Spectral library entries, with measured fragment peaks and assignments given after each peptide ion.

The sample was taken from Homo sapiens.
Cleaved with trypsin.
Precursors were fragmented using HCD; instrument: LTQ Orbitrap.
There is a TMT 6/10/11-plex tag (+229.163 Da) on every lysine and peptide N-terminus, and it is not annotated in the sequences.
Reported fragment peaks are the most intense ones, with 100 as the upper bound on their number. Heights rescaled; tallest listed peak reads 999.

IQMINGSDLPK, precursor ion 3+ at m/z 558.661
110.067 16
110.071 292
120.081 204
120.086 16
136.076 71
144.077 27 int. NG-CO
158.093 21
159.092 21
172.072 47 int. NG
173.149 28
175.119 61
175.156 28
176.160 31
183.113 18
183.150 33
186.153 16
187.144 16
188.160 33
199.108 20
201.124 35
222.163 34
224.067 19
227.103 21
228.135 20 int. IN
230.171 560 whole tag
236.161 42
236.667 17
237.168 210 y2++
242.078 47
247.129 27
247.197 21
248.181 173
285.695 19
313.245 19
315.259 90 a1
317.203 35
331.218 33
339.094 23
343.255 169 b1
344.213 50
345.198 31
356.120 20
360.282 22
374.132 17 int. NGSD
376.276 442 y1
393.234 64
402.219 133
417.945 29
429.303 40
430.287 33
432.244 22
443.318 35 a2
443.756 52
444.303 22
445.262 26
445.306 47
445.772 33
457.298 61
457.339 18
466.251 17
470.310 22
471.313 504 b2
473.329 999 y2
481.309 35
487.308 198
489.360 24
495.306 41
515.303 151
530.349 32
537.289 26
556.297 116
570.382 29
574.360 126 a3
586.417 46 y3
594.354 21
595.308 28
602.290 18
602.354 490 b3
608.354 91
627.370 23
655.365 100
657.414 16
681.892 16
687.446 55 a4
694.378 21
701.438 30 y4
702.378 37
712.389 28
715.438 157 b4
732.466 29
738.402 114
756.413 149
777.412 16
795.426 18
829.483 57 b5
851.489 18
869.504 19
886.501 28 b6
1071.534 33 b8-NH3
1088.562 124 b8
ID confidence: 99%

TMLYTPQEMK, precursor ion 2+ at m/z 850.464
110.071 89
112.087 15
115.087 37
120.081 16
136.076 55 imm Y
138.055 28
155.118 15
155.126 20
158.092 19
158.129 21
158.137 19
171.113 23
171.195 14
173.150 80
175.119 45
175.157 76
186.153 48
188.160 95
198.123 14 int. PQ-CO
217.137 27 int. ML-CO
226.119 82 int. PQ
229.167 29
230.159 15
230.170 999 whole tag
245.132 13 int. ML
248.181 152
259.197 15
265.118 17 int. YT
272.169 12
287.192 68
303.223 157 a1
313.207 40
313.243 18
315.260 22
330.271 18
331.218 418 b1
343.254 16
350.193 17
355.161 119 int. PQE
359.250 12 y1-NH3
376.246 13
376.276 344 y1
386.259 16
390.238 15
418.233 41
434.264 152 a2
434.300 19
444.247 52 b2-H2O
456.208 17 int. TPQE
461.222 14
462.259 563 b2
464.259 21
486.202 27 int. PQEM
507.316 220 y2
509.317 16
531.313 17
547.348 166 a3
574.347 15
575.343 561 b3
593.311 17
618.350 36 y3-H2O
632.307 21
636.360 144 y3
703.345 20
704.345 55
708.355 27
710.412 138 a4
738.322 20
738.406 399 b4
747.396 32 y4-NH3
748.382 15
764.421 49 y4
795.426 80
811.459 82 a5
821.443 41 b5-H2O
828.945 13
839.454 232 b5
844.450 20 y5-NH3
861.362 23
861.470 636 y5
861.578 15
918.490 62 b6-H2O
944.513 15 y6-H2O
945.502 14
962.520 130 y6
1064.559 34 b7
1125.578 72 y7
1193.611 30 b8
1214.582 13
1238.672 30 y8
1370.703 13
1471.761 14
1498.754 14
1524.764 14
1525.805 13
1526.787 19
1528.778 12
1541.788 15
1542.798 59
1543.783 73
ID confidence: 99%

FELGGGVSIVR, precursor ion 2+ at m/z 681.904
110.071 216
112.087 65 imm R-NH3
115.087 55
116.071 91
120.081 220 imm F
134.077 24
136.076 72
142.098 75
147.059 34
157.109 28 y1-H2O
158.093 140 y1-NH3
159.091 26
169.097 24 int. VS-H2O
173.129 58 int. SI-CO
173.150 50
175.119 752 y1
175.156 59
183.149 63
185.165 35
186.088 20
186.153 57
187.108 23 int. VS
188.160 124
201.124 62 int. SI
211.144 27
215.139 26
226.119 21
229.167 33
230.171 999 whole tag
248.181 172
257.161 166 y2-NH3
274.188 70 y2
282.182 20 int. VSI-H2O
300.193 21 int. VSI
338.698 23
343.255 36
349.244 150 a1
354.179 28
356.230 26
367.206 28
370.246 26 y3-NH3
376.277 120
377.239 184 b1
387.271 29 y3
393.234 28
396.189 26
416.234 34
421.256 54
433.298 23
443.261 22
453.247 37
467.261 29
471.259 28
474.300 37 y4
478.287 122 a2
488.770 33
489.359 32
494.282 36
506.282 328 b2
546.382 37
573.368 21 y5
591.371 44 a3
619.366 105 b3
630.399 25 y6
658.362 29
659.465 37
672.898 34 parent-H2O++
676.388 91 b4
687.415 38 y7
727.392 23
733.411 97 b5
744.437 200 y8
745.386 21
746.393 37
760.389 51
762.438 33 a6
764.379 22
790.431 416 b6
840.529 42
857.522 268 y9
859.481 25
861.504 88 a7
889.499 189 b7
932.540 26
940.461 23
941.468 50
948.535 44 a8
958.520 179 b8-H2O
968.560 32 y10-H2O
976.531 313 b8
986.565 197 y10
1061.620 33 a9
1071.609 40 b9-H2O
1089.624 37 b9
1133.634 142
1187.654 59
1188.654 110
1190.659 62
1204.677 168
1205.674 455
ID confidence: 99%

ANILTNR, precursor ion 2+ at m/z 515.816
110.036 70
110.071 132
112.087 157 imm R-NH3
112.481 72
115.087 108
145.097 96
154.187 67
158.093 196 y1-NH3
171.025 76
171.215 79
171.230 115
171.300 75
171.333 78
171.342 91
173.092 103
175.119 847 y1
175.144 77
186.153 71
187.341 66
188.160 239
216.097 88
227.430 165
228.134 144
230.170 999 whole tag
242.114 82
248.182 83
272.136 147 y2-NH3
273.212 114 a1
301.208 277 b1
341.219 97 int. NIL
373.184 92 y3-NH3
376.275 171
415.251 505 b2
445.007 71
450.714 68
499.338 93
500.340 285 a3
503.296 86 y4
507.302 83 parent-NH3++
528.335 621 b3
529.331 147
572.329 71
641.417 160 b4
671.397 71
730.419 130 y6
742.463 132 b5
790.393 87
801.452 132
856.477 127
872.498 148
873.486 395
874.496 470
1071.827 66
ID confidence: 98%

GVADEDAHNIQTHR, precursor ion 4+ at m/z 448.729
110.071 999 imm H
112.087 23 imm R-NH3
116.071 16
136.087 26
141.066 38
155.093 14
156.077 25
158.092 47 y1-NH3
159.077 27 int. AD-CO
166.061 27
171.085 17
171.167 28
175.119 338 y1
179.637 113
181.061 30
181.108 70 int. AH-CO
187.072 29 int. AD
192.077 36
199.072 20
200.140 39
207.088 35
209.103 105 int. AH
217.082 75 int. DE-CO
224.114 14 int. HN-CO
227.067 20 int. DE-H2O
227.427 22
230.170 96 whole tag
234.135 19
235.083 29
239.114 47 int. TH
245.077 67 int. DE
248.182 20
252.110 118 int. HN
252.146 51
259.197 89 a1
262.632 25 y4-NH3++
278.124 38
287.192 493 b1
294.167 17 y2-H2O
295.152 50 y2-NH3
306.120 26
312.177 118 y2
323.146 59 int. AHN
324.131 53 int. DAH
342.092 15 int. DED-H2O
347.184 22
350.146 18
358.265 418 a2
360.103 42 int. DED
365.195 16 int. HNI
369.199 25
376.278 14
385.256 14
386.260 551 b2
396.198 36 y3-NH3
407.169 38
413.226 205 y3
416.280 70
429.303 47 a3
435.163 36
438.174 23 int. DAHN
444.728 22 y7-NH3++
453.239 46 y7++
457.297 234 b3
474.324 26
488.757 21 y8++
489.221 24
497.254 16
498.754 25
500.340 20
504.184 14
506.248 16
507.232 21
512.750 57 b8++
523.270 39 y4-H2O
524.257 85 y4-NH3
541.284 134 y4
546.273 24 y9++
549.205 55
551.264 20
555.775 20
560.762 25 b9-H2O++
569.771 43 b9++
572.324 280 b4
572.378 25
617.364 14
619.333 15
654.367 107 y5
734.363 23
750.400 17 y6-H2O
751.388 79 y6-NH3
768.410 245 y6
779.385 19
781.388 15
798.386 30 b6-H2O
816.394 145 b6
816.482 20
869.422 21 b7-H2O
887.433 93 b7
905.475 17 y7
ID confidence: 99%